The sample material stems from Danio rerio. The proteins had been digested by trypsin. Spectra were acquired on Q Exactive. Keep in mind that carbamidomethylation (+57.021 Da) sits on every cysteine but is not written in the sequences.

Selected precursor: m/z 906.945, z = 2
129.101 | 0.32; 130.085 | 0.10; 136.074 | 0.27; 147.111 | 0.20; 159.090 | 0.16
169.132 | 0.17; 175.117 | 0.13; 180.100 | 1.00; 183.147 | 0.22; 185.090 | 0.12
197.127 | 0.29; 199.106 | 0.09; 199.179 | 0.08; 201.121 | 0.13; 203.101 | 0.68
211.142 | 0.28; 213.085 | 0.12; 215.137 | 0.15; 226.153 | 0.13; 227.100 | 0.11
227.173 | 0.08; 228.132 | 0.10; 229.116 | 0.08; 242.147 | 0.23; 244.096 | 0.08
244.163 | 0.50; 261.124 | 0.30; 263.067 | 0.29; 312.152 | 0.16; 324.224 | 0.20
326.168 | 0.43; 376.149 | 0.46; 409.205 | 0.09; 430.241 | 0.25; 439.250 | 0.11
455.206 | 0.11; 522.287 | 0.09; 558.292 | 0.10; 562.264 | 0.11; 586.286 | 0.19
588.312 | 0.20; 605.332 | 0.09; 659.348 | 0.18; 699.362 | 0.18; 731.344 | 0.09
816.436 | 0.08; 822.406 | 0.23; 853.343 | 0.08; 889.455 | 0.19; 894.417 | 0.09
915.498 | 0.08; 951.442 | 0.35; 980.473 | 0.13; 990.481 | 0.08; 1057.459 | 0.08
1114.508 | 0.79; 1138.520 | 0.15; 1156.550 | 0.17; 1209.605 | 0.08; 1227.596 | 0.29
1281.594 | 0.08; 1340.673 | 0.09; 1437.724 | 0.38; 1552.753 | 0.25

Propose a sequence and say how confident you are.
1. LM[Oxidation]DPLLYEYAGTWPK, 0.99

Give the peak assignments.
* 1114.508 = y9
* 244.163 = y2
* 376.149 = b3
* 326.168 = int DPL
* 1437.724 = y12
* 951.442 = y8
* 129.101 = y1-H2O
* 261.124 = b2
* 1227.596 = y10
* 263.067 = int M[Oxidation]D
* 197.127 = b2-CH4SO
* 211.142 = int PL
* 136.074 = immonium Y
* 1552.753 = y13
* 430.241 = y3
* 822.406 = y7
* 183.147 = int PL-CO
* 147.111 = y1
* 588.312 = y5
* 324.224 = int PLL
* 586.286 = b5
* 699.362 = b6
* 659.348 = y6
* 159.090 = immonium W
* 312.152 = b3-CH4SO
* 226.153 = y2-H2O
* 213.085 = int DP
* 185.090 = int DP-CO
* 439.250 = int DPLL
* 130.085 = y1-NH3
* 558.292 = a5
* 1340.673 = y11
* 522.287 = b5-CH4SO
* 409.205 = b4-CH4SO
* 199.179 = int LL-CO
* 227.173 = int LL

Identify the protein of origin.
Vitellogenin 6 precursor (vtg6, A0A8M1NG90), residues 83 to 97 (other genes whose proteins hold it: 4).